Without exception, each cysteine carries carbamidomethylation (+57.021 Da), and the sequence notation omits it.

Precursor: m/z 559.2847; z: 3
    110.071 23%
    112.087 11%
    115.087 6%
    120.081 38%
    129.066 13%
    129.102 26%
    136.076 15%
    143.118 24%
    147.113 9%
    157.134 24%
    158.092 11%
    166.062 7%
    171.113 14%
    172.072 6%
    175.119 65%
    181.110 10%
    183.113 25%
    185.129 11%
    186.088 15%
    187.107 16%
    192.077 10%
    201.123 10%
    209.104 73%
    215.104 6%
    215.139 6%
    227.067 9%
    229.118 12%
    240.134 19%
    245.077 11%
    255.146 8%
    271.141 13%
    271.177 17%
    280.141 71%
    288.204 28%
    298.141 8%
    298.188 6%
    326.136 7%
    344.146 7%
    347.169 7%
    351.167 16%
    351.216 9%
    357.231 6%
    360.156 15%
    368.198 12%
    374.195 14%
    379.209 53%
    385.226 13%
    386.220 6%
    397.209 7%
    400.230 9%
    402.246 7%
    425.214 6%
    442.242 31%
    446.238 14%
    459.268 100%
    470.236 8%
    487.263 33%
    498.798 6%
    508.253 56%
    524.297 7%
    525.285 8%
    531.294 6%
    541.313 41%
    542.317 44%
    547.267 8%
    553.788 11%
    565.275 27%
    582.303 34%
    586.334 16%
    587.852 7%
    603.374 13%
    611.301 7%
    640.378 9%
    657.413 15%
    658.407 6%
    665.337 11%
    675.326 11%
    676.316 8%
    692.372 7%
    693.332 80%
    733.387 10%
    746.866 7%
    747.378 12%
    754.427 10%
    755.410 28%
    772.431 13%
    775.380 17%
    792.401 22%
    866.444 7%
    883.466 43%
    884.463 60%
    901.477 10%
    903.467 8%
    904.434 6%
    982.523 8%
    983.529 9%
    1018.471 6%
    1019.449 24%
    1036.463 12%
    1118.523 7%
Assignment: no reliable match
Observed mass: 1674.832 Da

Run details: Sample from Homo sapiens. Experimental condition: material: integrin adhesion complexes from keratinocytes; time: 72 h culture; extract: DTBP-crosslinked integrin adhesion complex isolation, in-gel trypsin digestion. Proteins were subjected to digestion with trypsin. Spectra from Q Exactive HF.